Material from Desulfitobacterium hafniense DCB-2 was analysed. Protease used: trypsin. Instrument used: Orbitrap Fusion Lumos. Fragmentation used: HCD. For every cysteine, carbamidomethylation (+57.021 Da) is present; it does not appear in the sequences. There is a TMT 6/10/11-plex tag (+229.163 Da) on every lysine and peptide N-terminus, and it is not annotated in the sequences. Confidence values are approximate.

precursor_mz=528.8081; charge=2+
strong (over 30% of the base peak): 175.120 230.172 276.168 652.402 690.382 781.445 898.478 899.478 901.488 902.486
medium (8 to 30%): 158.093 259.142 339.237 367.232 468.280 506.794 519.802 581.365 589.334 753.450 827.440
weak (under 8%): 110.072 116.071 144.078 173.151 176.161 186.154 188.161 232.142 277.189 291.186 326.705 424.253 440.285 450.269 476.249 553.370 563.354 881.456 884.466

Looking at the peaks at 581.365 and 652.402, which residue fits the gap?
The gap comes to 71.037. The residue that fits is alanine (A), residue mass 71.037.

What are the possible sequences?
1. HTLAETR	99%

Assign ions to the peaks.
276.168 = y2 | 230.172 = cleaved tag | 781.445 = b5 | 175.120 = y1 | 652.402 = b4 | 690.382 = y6 | 468.280 = b2 | 367.232 = b1 | 581.365 = b3 | 259.142 = y2-NH3 | 158.093 = y1-NH3 | 339.237 = a1 | 589.334 = y5 | 753.450 = a5 | 519.802 = prec-H2O^2+ | 326.705 = b4^2+ | 110.072 = imm H | 563.354 = b3-H2O | 476.249 = y4 | 553.370 = a3 | 450.269 = b2-H2O | 440.285 = a2

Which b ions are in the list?
b1, b2, b3, b4 and b5.

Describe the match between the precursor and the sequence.
+8.5 ppm, based on a calculated m/z of 528.8036.

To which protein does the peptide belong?
GCN5-related N-acetyltransferase (Dhaf_2123, B8FS21), residues 46 to 52.

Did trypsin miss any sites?
No missed sites.